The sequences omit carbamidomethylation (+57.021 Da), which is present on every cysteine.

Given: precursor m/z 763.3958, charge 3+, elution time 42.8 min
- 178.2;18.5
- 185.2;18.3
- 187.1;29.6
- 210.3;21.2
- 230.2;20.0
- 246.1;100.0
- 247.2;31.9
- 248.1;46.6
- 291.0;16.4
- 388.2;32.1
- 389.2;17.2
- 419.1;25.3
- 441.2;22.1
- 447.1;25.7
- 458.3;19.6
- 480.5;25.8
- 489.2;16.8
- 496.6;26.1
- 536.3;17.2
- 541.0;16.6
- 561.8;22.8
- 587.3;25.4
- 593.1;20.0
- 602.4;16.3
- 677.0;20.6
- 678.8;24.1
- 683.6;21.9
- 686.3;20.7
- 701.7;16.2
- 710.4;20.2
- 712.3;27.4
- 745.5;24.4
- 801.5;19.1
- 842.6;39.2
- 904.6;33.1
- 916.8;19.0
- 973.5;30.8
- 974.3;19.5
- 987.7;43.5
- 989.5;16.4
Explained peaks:
187.1 → a2
246.1 → y2
441.2 → b4-NH3
458.3 → b4
587.3 → b5 or b11++
602.4 → y5
801.5 → y7
842.6 → y16-H2O++
973.5 → y18++
987.7 → y9
Sequence: ITKDETTIVDGKGEQAQIDAR (confidence 90%)
Formula: C95H162N28O37; Calculated mass: 2287.1656 Da; Share of listed intensity explained: 34%; Bonds covered: 6 of 20; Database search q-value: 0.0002; Taxon: Deinococcus radiodurans

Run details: Protease: trypsin. Fragmentation was done with HCD. Fragment masses are of low resolution, good to about 0.5 m/z.